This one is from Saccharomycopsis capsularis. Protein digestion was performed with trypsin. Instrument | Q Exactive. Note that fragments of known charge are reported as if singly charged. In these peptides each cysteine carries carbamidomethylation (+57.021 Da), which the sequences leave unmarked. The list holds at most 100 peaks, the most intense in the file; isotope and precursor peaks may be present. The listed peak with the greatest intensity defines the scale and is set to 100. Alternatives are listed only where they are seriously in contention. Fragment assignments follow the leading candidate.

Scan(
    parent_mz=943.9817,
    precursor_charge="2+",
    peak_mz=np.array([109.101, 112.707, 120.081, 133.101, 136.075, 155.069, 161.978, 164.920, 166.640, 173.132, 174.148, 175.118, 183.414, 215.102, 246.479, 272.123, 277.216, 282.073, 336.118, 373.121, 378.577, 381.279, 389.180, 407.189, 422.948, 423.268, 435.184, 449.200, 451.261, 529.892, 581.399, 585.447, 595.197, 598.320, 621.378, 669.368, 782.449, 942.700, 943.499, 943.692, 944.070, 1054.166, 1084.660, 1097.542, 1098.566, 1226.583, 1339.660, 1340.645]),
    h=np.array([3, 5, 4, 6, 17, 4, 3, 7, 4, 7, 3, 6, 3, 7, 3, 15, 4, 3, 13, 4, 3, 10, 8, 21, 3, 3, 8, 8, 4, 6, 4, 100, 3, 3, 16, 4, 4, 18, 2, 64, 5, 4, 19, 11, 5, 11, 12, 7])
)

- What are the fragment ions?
  - y1 +R, 175.118
- y3 +YL, 451.261
- y4 +F, 598.320
- y5 +A, 669.368
- y6 +L, 782.449
- y9 +GEE, 1097.542
- y10 +E, 1226.583
- y11 +L, 1339.660
- b2 +VD, 215.102
- b3 +G, 272.123
- b4 +Y, 435.184
- a4, 407.189
- internal-DGY, 336.118
- internal-DGYI, 449.200
- imm F, 120.081
- imm Y, 136.075

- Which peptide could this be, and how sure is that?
  VDGYILEGEELAFYLR
Reliability: 0.99